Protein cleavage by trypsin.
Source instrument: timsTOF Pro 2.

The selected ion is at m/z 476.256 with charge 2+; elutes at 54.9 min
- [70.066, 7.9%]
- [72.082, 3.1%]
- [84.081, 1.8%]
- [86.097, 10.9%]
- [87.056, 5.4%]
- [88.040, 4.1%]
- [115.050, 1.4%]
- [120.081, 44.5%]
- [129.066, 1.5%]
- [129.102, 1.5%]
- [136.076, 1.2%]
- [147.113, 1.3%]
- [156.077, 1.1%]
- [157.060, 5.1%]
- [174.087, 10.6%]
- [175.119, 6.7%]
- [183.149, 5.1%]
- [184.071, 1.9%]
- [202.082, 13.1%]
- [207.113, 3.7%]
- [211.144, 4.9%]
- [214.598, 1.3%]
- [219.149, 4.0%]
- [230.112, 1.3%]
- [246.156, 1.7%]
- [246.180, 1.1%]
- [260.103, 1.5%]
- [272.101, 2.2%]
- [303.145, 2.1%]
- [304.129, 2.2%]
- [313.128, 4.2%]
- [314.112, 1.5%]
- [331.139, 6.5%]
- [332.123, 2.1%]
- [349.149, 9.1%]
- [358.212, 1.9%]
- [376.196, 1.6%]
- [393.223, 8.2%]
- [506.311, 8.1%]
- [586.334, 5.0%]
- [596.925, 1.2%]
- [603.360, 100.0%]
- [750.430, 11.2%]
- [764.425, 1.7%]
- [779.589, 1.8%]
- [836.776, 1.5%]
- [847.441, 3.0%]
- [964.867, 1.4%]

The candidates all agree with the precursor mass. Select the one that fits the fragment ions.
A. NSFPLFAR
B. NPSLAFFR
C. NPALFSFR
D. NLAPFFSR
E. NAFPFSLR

Option: A; peptide: NSFPLFAR. How many b and y ions match? 8 for A, 1 for B, 1 for C, 1 for D and 1 for E.

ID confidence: very high
Marked peaks: y1 = 175.119, y2 = 246.156, y3 = 393.223, y4 = 506.311, y5 = 603.360, y6 = 750.430, b2 = 202.082, b3 = 349.149, y3-NH3 = 376.196, y5-NH3 = 586.334, b2-H2O = 184.071, b3-H2O = 331.139, b3-NH3 = 332.123, a1 = 87.056, a2 = 174.087, internal PL-CO = 183.149, internal PL = 211.144, internal FPL = 358.212, Imm-P = 70.066, Imm-L/I = 86.097, Imm-F = 120.081